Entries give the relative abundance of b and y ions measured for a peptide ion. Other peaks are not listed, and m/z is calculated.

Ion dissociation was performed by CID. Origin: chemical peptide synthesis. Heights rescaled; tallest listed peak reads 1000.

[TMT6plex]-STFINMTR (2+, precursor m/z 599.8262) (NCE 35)
mz=175.119 int=140 "y1"
mz=276.167 int=70 "y2"
mz=317.202 int=210 "b1"
mz=391.205 int=40 "y6^2"
mz=407.207 int=280 "y3"
mz=418.250 int=170 "b2"
mz=521.250 int=210 "y4"
mz=565.318 int=660 "b3"
mz=634.334 int=180 "y5"
mz=678.402 int=660 "b4"
mz=781.403 int=230 "y6"
mz=792.445 int=1000 "b5"
mz=882.450 int=370 "y7"
mz=923.486 int=500 "b6"
mz=1024.533 int=420 "b7"

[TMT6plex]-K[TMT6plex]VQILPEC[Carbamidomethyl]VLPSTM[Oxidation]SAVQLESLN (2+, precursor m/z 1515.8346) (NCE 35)
mz=587.428 int=110 "b1"
mz=686.497 int=90 "b2"
mz=703.362 int=30 "y6"
mz=814.555 int=200 "b3"
mz=868.531 int=10 "b11^2"
mz=912.047 int=10 "b12^2"
mz=927.639 int=340 "b4"
mz=962.571 int=10 "b13^2"
mz=1036.088 int=10 "b14^2"
mz=1040.723 int=830 "b5"
mz=1079.604 int=20 "b15^2"
mz=1107.535 int=10 "y10"
mz=1115.123 int=50 "b16^2"
mz=1137.776 int=10 "b6"
mz=1164.657 int=110 "b17^2"
mz=1228.687 int=140 "b18^2"
mz=1266.819 int=120 "b7"
mz=1285.229 int=110 "b19^2"
mz=1349.750 int=150 "b20^2"
mz=1392.667 int=170 "y13"
mz=1393.266 int=250 "b21^2"
mz=1426.849 int=90 "b8"
mz=1449.808 int=60 "b22^2"
mz=1525.918 int=190 "b9"
mz=1639.002 int=1000 "b10"
mz=1736.054 int=10 "b11"
mz=1823.087 int=30 "b12"
mz=1924.134 int=20 "b13"
mz=1990.946 int=60 "y18"

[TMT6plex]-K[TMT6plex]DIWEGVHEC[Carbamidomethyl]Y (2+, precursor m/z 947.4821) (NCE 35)
mz=342.112 int=20 "y2"
mz=471.154 int=20 "y3"
mz=565.834 int=130 "b5^2"
mz=587.428 int=120 "b1"
mz=594.345 int=450 "b6^2"
mz=596.758 int=20 "y9^2"
mz=608.213 int=380 "y4"
mz=643.879 int=560 "b7^2"
mz=654.272 int=10 "y10^2"
mz=702.455 int=720 "b2"
mz=707.282 int=40 "y5"
mz=712.409 int=1000 "b8^2"
mz=764.303 int=300 "y6"
mz=776.930 int=920 "b9^2"
mz=815.539 int=200 "b3"
mz=856.945 int=720 "b10^2"
mz=893.346 int=140 "y7"
mz=1001.618 int=210 "b4"
mz=1079.425 int=130 "y8"
mz=1130.661 int=600 "b5"
mz=1187.682 int=280 "b6"
mz=1192.509 int=260 "y9"
mz=1286.751 int=870 "b7"
mz=1307.536 int=60 "y10"
mz=1423.810 int=80 "b8"
mz=1552.852 int=20 "b9"

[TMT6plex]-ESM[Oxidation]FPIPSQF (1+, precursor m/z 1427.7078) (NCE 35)
mz=446.245 int=50 "b2"
mz=478.230 int=80 "y4"
mz=593.280 int=80 "b3"
mz=688.366 int=90 "y6"
mz=740.349 int=290 "b4"
mz=835.435 int=70 "y7"
mz=837.401 int=100 "b5"
mz=950.485 int=1000 "b6"
mz=1047.538 int=10 "b7"
mz=1069.502 int=30 "y9"
mz=1134.570 int=120 "b8"
mz=1262.629 int=270 "b9"

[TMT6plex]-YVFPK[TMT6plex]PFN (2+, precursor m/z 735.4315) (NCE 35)
mz=377.182 int=110 "y3"
mz=393.234 int=710 "b1"
mz=416.250 int=30 "y5^2"
mz=492.302 int=840 "b2"
mz=547.344 int=850 "b5^2"
mz=595.871 int=40 "b6^2"
mz=639.370 int=950 "b3"
mz=669.405 int=1000 "b7^2"
mz=831.493 int=900 "y5"
mz=978.561 int=600 "y6"
mz=1077.629 int=340 "y7"
mz=1093.681 int=150 "b5"

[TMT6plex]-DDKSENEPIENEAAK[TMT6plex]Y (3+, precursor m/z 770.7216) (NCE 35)
mz=345.197 int=158 "b1"
mz=524.243 int=158 "b7^2"
mz=527.274 int=53 "y7^2"
mz=539.339 int=684 "y2"
mz=572.770 int=158 "b8^2"
mz=583.816 int=53 "y8^2"
mz=588.319 int=105 "b3"
mz=610.376 int=843 "y3"
mz=629.312 int=579 "b9^2"
mz=632.343 int=843 "y9^2"
mz=675.351 int=105 "b4"
mz=681.413 int=948 "y4"
mz=693.833 int=474 "b10^2"
mz=696.864 int=105 "y10^2"
mz=750.854 int=526 "b11^2"
mz=753.885 int=369 "y11^2"
mz=804.394 int=158 "b5"
mz=810.456 int=263 "y5"
mz=815.376 int=1000 "b12^2"
mz=850.894 int=1000 "b13^2"
mz=861.923 int=53 "y13^2"
mz=886.413 int=895 "b14^2"
mz=918.437 int=158 "b6"
mz=924.499 int=421 "y6"
mz=925.970 int=53 "y14^2"
mz=1047.479 int=790 "b7"
mz=1053.541 int=211 "y7"
mz=1257.616 int=158 "b9"
mz=1263.678 int=158 "y9"
mz=1386.659 int=158 "b10"

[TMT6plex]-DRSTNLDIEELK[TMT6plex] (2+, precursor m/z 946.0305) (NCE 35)
mz=345.197 int=50 "b1"
mz=376.276 int=160 "y1"
mz=458.756 int=40 "b6^2"
mz=489.360 int=180 "y2"
mz=501.298 int=40 "b2"
mz=516.270 int=30 "b7^2"
mz=588.330 int=10 "b3"
mz=601.845 int=20 "y8^2"
mz=618.402 int=200 "y3"
mz=637.333 int=30 "b9^2"
mz=701.854 int=20 "b10^2"
mz=747.445 int=70 "y4"
mz=758.396 int=60 "b11^2"
mz=773.936 int=1000 "y11^2"
mz=803.421 int=40 "b5"
mz=860.529 int=780 "y5"
mz=916.505 int=210 "b6"
mz=975.556 int=90 "y6"
mz=1031.532 int=720 "b7"
mz=1088.640 int=40 "y7"
mz=1144.616 int=40 "b8"
mz=1202.683 int=20 "y8"
mz=1273.659 int=150 "b9"
mz=1303.731 int=30 "y9"
mz=1390.763 int=90 "y10"
mz=1402.701 int=170 "b10"
mz=1515.785 int=100 "b11"
mz=1546.864 int=30 "y11"

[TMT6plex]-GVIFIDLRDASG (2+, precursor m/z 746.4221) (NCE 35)
mz=287.192 int=20 "b1"
mz=386.260 int=70 "b2"
mz=499.344 int=70 "b3"
mz=505.237 int=10 "y5"
mz=572.358 int=50 "b8^2"
mz=603.330 int=30 "y11^2"
mz=618.321 int=1000 "y6"
mz=629.871 int=150 "b9^2"
mz=646.413 int=90 "b4"
mz=665.390 int=30 "b10^2"
mz=708.906 int=110 "b11^2"
mz=733.348 int=20 "y7"
mz=759.497 int=50 "b5"
mz=846.432 int=10 "y8"
mz=874.524 int=880 "b6"
mz=987.608 int=20 "b7"
mz=993.500 int=40 "y9"
mz=1106.584 int=50 "y10"

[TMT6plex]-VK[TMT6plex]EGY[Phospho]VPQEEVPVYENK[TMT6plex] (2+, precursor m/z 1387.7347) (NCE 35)
mz=490.319 int=70 "y2"
mz=619.361 int=70 "y3"
mz=686.497 int=90 "b2"
mz=720.389 int=10 "b8^2"
mz=782.425 int=160 "y4"
mz=815.539 int=170 "b3"
mz=872.561 int=40 "b4"
mz=881.493 int=20 "y5"
mz=898.965 int=20 "b11^2"
mz=978.546 int=1000 "y6"
mz=980.469 int=40 "y14^2"
mz=997.026 int=10 "b13^2"
mz=1077.614 int=180 "y7"
mz=1078.558 int=80 "b14^2"
mz=1115.590 int=160 "b5"
mz=1200.100 int=10 "b16^2"
mz=1206.657 int=110 "y8"
mz=1214.659 int=510 "b6"
mz=1223.619 int=130 "y16^2"
mz=1311.711 int=20 "b7"
mz=1335.699 int=100 "y9"
mz=1439.770 int=70 "b8"
mz=1463.758 int=10 "y10"
mz=1560.811 int=510 "y11"
mz=1568.813 int=80 "b9"
mz=1659.879 int=60 "y12"
mz=1697.855 int=150 "b10"
mz=1796.924 int=420 "b11"
mz=1959.930 int=80 "y14"
mz=1993.045 int=60 "b13"